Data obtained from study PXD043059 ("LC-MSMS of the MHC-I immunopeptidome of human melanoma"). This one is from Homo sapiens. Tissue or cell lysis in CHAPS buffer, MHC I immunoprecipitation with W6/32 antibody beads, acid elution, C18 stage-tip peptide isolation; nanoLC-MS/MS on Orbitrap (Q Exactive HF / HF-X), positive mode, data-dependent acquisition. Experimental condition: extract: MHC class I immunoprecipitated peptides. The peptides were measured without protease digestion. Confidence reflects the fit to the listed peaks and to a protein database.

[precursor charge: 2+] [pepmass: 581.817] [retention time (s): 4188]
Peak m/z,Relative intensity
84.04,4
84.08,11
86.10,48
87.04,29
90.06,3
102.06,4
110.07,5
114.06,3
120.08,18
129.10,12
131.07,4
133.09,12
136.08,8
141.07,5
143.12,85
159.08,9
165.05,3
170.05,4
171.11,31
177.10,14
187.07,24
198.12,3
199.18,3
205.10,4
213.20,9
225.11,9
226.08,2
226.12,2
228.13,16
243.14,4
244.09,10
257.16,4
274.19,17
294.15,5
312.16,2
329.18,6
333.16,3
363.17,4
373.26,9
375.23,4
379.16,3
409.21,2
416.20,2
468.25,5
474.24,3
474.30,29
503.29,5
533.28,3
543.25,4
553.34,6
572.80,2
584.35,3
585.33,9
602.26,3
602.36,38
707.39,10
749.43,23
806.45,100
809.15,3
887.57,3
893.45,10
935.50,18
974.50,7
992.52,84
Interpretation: GLGEGFQTVRV
Estimated probability: 99%
Other candidates: nothing close
Modified residues: none
Monoisotopic mass: 1161.6142 Da
Bonds covered: 8 of 10
Species: Homo sapiens
Measured neutral mass: 1161.619 Da
Stretches of unproven order: G1-L2, R10-V11
Assigned peaks: 274.19 (y2), 373.26 (y3), 474.30 (y4), 602.36 (y5), 749.43 (y6), 806.45 (y7), 935.50 (y8), 468.25 (y8(2+)), 992.52 (y9), 171.11 (b2), 228.13 (b3), 257.16 (y2-NH3), 584.35 (y5-H2O), 585.33 (y5-NH3), 974.50 (y9-H2O), 543.25 (b6-H2O), 143.12 (a2), 159.08 (internal GE-CO), 177.10 (internal GF-CO), 187.07 (internal GE), 205.10 (internal GF), 226.08 (internal GEG-H2O), 244.09 (internal GEG), 329.18 (internal QTV), 84.04 (immonium E-H2O), 86.10 (immonium L/I), 102.06 (immonium E), 120.08 (immonium F)